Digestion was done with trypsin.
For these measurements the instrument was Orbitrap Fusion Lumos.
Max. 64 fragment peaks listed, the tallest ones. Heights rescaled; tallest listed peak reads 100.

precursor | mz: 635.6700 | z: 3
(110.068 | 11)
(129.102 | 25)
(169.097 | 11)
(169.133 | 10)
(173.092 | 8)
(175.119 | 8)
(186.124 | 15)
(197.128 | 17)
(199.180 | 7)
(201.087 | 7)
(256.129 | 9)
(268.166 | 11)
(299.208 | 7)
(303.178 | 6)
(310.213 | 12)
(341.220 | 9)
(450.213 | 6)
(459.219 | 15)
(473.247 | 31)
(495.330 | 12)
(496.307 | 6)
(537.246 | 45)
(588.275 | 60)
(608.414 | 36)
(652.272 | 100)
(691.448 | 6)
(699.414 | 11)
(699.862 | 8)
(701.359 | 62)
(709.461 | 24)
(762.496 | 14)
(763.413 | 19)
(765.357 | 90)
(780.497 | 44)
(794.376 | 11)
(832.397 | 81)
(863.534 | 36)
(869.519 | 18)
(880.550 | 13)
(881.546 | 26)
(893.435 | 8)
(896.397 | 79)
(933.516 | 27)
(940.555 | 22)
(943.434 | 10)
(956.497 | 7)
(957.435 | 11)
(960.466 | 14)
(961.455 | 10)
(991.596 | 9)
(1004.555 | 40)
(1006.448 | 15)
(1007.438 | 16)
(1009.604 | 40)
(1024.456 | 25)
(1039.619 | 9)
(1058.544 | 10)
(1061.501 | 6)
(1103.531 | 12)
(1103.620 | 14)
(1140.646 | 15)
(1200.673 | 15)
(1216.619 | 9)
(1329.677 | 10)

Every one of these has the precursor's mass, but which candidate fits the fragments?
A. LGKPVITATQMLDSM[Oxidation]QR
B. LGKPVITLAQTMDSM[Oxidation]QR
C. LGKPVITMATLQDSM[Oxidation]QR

The answer is A.

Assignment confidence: confident
Explained peaks:
| m/z | ion |
|---|---|
| 175.119 | y1 |
| 303.178 | y2 |
| 450.213 | y3 |
| 537.246 | y4 |
| 652.272 | y5 |
| 765.357 | y6 |
| 896.397 | y7 |
| 1024.456 | y8 |
| 299.208 | b3 |
| 495.330 | b5 |
| 608.414 | b6 |
| 709.461 | b7 |
| 780.497 | b8 |
| 881.546 | b9 |
| 1009.604 | b10 |
| 1140.646 | b11 |
| 473.247 | y4-CH4SO |
| 588.275 | y5-CH4SO |
| 701.359 | y6-CH4SO |
| 832.397 | y7-CH4SO |
| 1006.448 | y8-H2O |
| 1007.438 | y8-NH3 |
| 1061.501 | y9-CH4SO |
| 691.448 | b7-H2O |
| 863.534 | b9-H2O |
| 991.596 | b10-H2O |
| 169.133 | int PV-CO |
| 173.092 | int TA |
| 186.124 | int GK |
| 197.128 | int PV |
| 310.213 | int PVI |